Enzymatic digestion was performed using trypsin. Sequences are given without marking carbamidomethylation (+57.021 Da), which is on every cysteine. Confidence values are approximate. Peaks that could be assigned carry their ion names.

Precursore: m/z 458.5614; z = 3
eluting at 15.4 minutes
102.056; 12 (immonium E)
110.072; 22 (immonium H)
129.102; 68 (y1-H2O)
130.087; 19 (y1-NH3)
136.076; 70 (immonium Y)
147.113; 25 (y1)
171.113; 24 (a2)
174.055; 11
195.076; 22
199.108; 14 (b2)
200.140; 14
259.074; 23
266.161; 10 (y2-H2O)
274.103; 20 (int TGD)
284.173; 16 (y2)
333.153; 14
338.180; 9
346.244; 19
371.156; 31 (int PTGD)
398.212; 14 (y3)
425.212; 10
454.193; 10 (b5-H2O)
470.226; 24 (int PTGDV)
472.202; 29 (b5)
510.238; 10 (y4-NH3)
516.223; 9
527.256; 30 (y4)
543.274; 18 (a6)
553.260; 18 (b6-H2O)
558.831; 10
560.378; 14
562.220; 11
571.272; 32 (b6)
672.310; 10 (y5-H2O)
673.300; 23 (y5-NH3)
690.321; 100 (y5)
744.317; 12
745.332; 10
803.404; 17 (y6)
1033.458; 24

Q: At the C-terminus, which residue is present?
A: Lysine, i.e. K.

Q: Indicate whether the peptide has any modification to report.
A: None to report.

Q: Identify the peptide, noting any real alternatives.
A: TPTGDVIYENHK [very high]

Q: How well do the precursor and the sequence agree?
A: Referenced to the computed m/z of 458.5614, the error is +0.1 ppm.

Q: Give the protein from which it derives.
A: Arrestin-like N-terminal domain-containing protein (SMACR_05511, A0A8S9A1U3), residues 66 to 77.